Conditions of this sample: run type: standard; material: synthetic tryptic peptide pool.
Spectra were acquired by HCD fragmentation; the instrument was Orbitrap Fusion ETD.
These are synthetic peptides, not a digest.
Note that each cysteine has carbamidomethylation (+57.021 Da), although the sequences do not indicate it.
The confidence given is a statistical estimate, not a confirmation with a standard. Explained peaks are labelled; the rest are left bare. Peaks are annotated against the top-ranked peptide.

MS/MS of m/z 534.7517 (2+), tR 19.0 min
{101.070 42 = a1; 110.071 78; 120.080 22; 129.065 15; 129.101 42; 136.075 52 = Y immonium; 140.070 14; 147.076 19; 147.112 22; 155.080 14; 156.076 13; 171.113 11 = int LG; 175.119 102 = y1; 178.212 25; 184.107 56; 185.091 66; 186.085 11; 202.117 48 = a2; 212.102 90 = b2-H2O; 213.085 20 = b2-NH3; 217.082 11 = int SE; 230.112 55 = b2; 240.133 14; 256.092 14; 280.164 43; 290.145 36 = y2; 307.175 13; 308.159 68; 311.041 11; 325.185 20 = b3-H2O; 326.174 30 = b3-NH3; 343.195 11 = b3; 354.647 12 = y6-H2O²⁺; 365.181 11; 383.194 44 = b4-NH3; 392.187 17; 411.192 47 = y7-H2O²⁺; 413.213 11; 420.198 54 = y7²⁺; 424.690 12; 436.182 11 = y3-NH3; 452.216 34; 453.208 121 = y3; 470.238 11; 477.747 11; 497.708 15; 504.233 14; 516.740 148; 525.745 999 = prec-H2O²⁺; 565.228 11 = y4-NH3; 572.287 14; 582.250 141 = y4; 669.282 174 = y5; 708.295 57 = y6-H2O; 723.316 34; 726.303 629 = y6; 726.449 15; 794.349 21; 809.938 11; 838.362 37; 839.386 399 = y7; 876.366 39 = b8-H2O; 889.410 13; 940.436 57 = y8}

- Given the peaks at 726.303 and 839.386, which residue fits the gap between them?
  Subtraction gives 113.083, which matches the residue mass of leucine or isoleucine (L/I) (113.084).

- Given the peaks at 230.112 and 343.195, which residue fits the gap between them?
  The step is 113.083; leucine or isoleucine (L/I) has residue mass 113.084 and matches it.

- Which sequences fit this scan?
  QTLGSEYDR - 0.99